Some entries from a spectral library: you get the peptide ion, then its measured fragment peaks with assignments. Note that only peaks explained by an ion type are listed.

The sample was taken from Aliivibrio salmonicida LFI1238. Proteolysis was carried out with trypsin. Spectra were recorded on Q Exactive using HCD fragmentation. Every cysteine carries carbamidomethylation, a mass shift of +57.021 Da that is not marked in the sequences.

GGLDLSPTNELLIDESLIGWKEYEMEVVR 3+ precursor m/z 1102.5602
228.134|34 <b3>
229.118|34 <int. LD>
244.093|10 <int. NE>
286.139|23 <int. GLD>
313.150|15 <int. PTN>
315.166|17 <a4>
316.150|11 <int. DLS>
325.150|14 <b4-H2O>
343.161|89 <b4>
357.176|15 <int. NEL>
373.255|11 <y3>
428.250|32 <a5>
442.193|37 <int. PTNE>
456.245|21 <b5>
515.283|16 <a6>
525.266|17 <b6-H2O>
543.278|23 <b6>
555.277|28 <int. PTNEL>
633.338|18 <y5>
668.361|23 <int. PTNELL>
762.380|10 <y6>
925.445|23 <y7>
991.977|12 <y16++>
1048.520|13 <y17++>
1054.489|26 <y8>
1105.065|15 <y18++>
1105.565|24 <y18++ M+1>
1161.607|14 <y19++>
1182.581|31 <y9>
1283.149|10 <y21++>
1368.662|19 <y10>
1382.200|45 <y23++>
1425.687|100 <y11>
1538.767|30 <y12>
1539.771|32 <y26++>
1651.856|10 <y13>
1652.852|12 <y13 M+1>
1738.884|17 <y14>
1867.925|18 <y15>
1982.953|34 <y16>
2096.038|19 <y17>
2209.124|10 <y18>
Posterior probability: 0.99

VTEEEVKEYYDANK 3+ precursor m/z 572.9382
129.102|100 <y1-H2O>
130.086|16 <y1-NH3>
136.076|23 <imm(Y)>
147.113|27 <y1>
173.128|46 <a2>
183.113|16 <b2-H2O>
201.123|27 <b2>
244.129|21 <y2-NH3>
261.155|18 <y2>
332.193|22 <y3>
360.140|9 <int. TEE>
370.123|10 <int. EEE-H2O>
388.134|10 <int. EEE>
447.219|16 <y4>
489.182|12 <int. TEEE>
610.284|12 <y5>
694.320|10 <y11++>
758.841|12 <y12++>
759.343|13 <y12++ M+1>
773.346|17 <y6>
809.367|22 <y13++>
902.389|18 <y7>
1030.483|21 <y8>
1129.550|8 <y9>
Posterior probability: 0.99

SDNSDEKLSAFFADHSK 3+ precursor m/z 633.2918
147.113|53 <y1>
175.071|49 <a2>
203.066|57 <b2>
234.145|34 <y2>
352.672|25 <y6++>
371.204|50 <y3>
411.162|19 <int. ADHS>
486.232|26 <y4>
557.269|79 <y5>
704.337|100 <y6>
848.400|22 <y15++>
851.406|34 <y7>
922.444|23 <y8>
1009.472|53 <y9>
1122.556|23 <y10>
Posterior probability: 0.99